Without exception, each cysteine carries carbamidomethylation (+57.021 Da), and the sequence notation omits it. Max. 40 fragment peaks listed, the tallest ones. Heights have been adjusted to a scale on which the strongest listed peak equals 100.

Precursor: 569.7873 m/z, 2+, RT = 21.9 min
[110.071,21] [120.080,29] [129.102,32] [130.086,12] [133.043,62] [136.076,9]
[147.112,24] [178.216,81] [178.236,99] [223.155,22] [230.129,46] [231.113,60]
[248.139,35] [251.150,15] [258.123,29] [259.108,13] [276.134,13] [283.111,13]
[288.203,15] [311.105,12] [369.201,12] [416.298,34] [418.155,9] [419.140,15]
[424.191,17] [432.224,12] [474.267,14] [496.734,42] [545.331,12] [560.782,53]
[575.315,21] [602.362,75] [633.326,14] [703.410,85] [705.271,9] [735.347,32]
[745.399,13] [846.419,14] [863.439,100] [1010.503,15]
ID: QFCTGELRK
Estimated probability: 0.99
Calculated mass: 1137.5601 Da | Matched intensity: 57% | Bonds covered: 6 of 8 | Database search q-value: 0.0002 | Neutral mass: 1137.560 Da | Residues whose order the peaks leave open: G5-E6, L7-R8
What each peak is:
m/z 147.112: y1
m/z 416.298: y3
m/z 602.362: y5
m/z 703.410: y6
m/z 863.439: y7
m/z 432.224: y7^2+
m/z 1010.503: y8
m/z 276.134: b2
m/z 496.734: b8^2+
m/z 129.102: y1-H2O
m/z 130.086: y1-NH3
m/z 846.419: y7-NH3
m/z 258.123: b2-H2O
m/z 259.108: b2-NH3
m/z 418.155: b3-H2O
m/z 419.140: b3-NH3
m/z 705.271: b6-H2O
m/z 248.139: a2
m/z 560.782: parent-H2O^2+
m/z 120.080: Imm-F
m/z 133.043: Imm-C(cam)

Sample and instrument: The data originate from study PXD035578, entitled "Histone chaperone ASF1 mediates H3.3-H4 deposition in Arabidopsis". Taxon: Arabidopsis thaliana. Enzyme used for proteolysis: trypsin. Fragmented using HCD.